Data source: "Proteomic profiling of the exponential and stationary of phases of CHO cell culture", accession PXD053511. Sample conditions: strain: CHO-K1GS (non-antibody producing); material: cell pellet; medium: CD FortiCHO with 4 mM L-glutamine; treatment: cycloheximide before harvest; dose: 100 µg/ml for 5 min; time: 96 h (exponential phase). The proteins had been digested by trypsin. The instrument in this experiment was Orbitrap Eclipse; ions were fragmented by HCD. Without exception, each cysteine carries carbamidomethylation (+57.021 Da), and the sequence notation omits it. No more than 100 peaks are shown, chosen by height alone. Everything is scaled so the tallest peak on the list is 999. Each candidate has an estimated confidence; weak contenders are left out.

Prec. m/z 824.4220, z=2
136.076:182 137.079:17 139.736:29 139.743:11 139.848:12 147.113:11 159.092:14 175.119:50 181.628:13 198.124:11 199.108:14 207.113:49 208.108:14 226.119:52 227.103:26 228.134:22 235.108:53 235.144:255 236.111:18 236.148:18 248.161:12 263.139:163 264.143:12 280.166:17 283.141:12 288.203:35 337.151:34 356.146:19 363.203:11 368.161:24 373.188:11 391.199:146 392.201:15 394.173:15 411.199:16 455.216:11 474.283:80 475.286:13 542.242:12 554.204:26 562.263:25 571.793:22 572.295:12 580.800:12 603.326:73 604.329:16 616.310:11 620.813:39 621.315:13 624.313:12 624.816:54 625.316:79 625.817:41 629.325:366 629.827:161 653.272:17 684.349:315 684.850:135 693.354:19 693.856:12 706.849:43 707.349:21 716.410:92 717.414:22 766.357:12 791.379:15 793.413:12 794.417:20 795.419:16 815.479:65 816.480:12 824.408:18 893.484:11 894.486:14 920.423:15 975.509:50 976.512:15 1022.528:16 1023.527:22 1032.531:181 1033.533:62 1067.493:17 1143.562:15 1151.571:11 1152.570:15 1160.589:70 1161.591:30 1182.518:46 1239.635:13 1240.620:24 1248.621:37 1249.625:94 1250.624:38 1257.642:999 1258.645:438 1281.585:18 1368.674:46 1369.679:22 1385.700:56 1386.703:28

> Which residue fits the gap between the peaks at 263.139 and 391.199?
Delta = 128.060; match: glutamine (Q) (residue mass 128.059).

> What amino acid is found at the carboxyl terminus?
Arginine, symbol R.

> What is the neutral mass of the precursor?
1646.829 Da, where the mass equals 2 times (m/z − 1.00728).

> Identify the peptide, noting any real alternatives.
* YVQPQGCVLEWIR | 0.99

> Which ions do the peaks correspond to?
imm Y 136.076, imm Y 13C 137.079, imm W 159.092, y1 175.119, internal QP-CO 198.124, internal QP 226.119, internal VQ 228.134, a2 235.144, a2 13C 236.148, b2 263.139, b2 13C 264.143, internal PQG 283.141, y2 288.203, a3 363.203, b3-H2O 373.188, b3 391.199, b3 13C 392.201, internal QPQG 411.199, y3 474.283, y3 13C 475.286, internal PQGCV 542.242, y9-H2O(2+) 571.793, y9-H2O(2+) 13C 572.295, y9(2+) 580.800, y4 603.326, y4 13C 604.329, b5 616.310, y10-NH3(2+) 620.813, y10-NH3(2+) 13C 621.315, y10(2+) 629.325, y10(2+) 13C 629.827, y11-H2O(2+) 684.349, y11-H2O(2+) 13C 684.850, y11(2+) 693.354, y11(2+) 13C 693.856, y5 716.410, y5 13C 717.414, y6 815.479, y6 13C 816.480, y7 975.509, y7 13C 976.512, y8 1032.531, y8 13C 1033.533, y9-NH3 1143.562, y9 1160.589, y9 13C 1161.591, y10-H2O 1239.635, y10-NH3 1240.620, y10 1257.642, y10 13C 1258.645, y11-NH3 1368.674, y11-NH3 13C 1369.679, y11 1385.700, y11 13C 1386.703

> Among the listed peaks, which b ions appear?
b2, b3 and b5.

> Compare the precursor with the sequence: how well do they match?
Since the calculated m/z is 824.4192, the error works out to +3.4 ppm.

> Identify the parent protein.
Phospholipase B-like (Plbd2, G3I6T1), residues 332 to 344 (shared; other genes: 1).

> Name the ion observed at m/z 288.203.
m/z 288.203 is assigned as y2, that is, the last 2 residues (IR), charge 1+.